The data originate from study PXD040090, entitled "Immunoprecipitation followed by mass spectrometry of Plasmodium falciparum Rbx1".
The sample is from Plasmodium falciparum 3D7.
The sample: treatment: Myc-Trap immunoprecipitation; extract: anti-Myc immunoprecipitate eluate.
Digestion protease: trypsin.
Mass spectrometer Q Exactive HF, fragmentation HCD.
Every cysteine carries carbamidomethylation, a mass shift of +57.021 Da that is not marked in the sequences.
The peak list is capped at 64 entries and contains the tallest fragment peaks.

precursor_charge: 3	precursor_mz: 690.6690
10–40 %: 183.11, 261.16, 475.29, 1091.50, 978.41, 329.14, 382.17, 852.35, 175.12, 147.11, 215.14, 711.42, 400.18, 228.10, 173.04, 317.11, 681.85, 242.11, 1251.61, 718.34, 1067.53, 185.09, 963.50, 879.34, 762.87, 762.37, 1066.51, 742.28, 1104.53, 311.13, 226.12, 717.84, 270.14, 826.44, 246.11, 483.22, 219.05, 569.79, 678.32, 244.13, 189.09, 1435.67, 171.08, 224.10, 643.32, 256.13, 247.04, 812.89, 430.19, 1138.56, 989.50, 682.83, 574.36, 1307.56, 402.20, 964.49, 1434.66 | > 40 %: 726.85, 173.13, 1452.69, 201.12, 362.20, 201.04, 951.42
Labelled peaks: {"147.11": "y1", "261.16": "y2", "362.20": "y3", "475.29": "y4", "574.36": "y5", "711.42": "y6", "826.44": "y7", "963.50": "y8", "678.32": "y12++", "1452.69": "y13", "726.85": "y13++", "762.37": "y14++", "812.89": "y15++", "201.12": "b2", "244.13": "y2-NH3", "1435.67": "y13-NH3", "717.84": "y13-H2O++", "718.34": "y13-NH3++", "183.11": "b2-H2O", "270.14": "b3-H2O", "173.13": "a2", "171.08": "int. TS-H2O", "185.09": "int. PS", "189.09": "int. TS", "215.14": "int. IT", "228.10": "int. TSG-H2O", "246.11": "int. TSG", "256.13": "int. APS", "762.87": "y14++ isotope"}
Peptide call: VTSGTTAPSSSMHDHVITNK - high, 99%
Elemental formula: C85H140N26O32S | Theoretical neutral mass: 2068.9848 Da | Mass error: +0.2 ppm | Bond coverage: 13 of 19 | Protein: Golgi protein 2 (PF3D7_1123500, Q8IIC8) | Protein positions: 870-889 | Taxon: Plasmodium falciparum | Precursor neutral mass: 2068.985 Da | Order taken from the database: V1-T2, S3-T5, S9-M12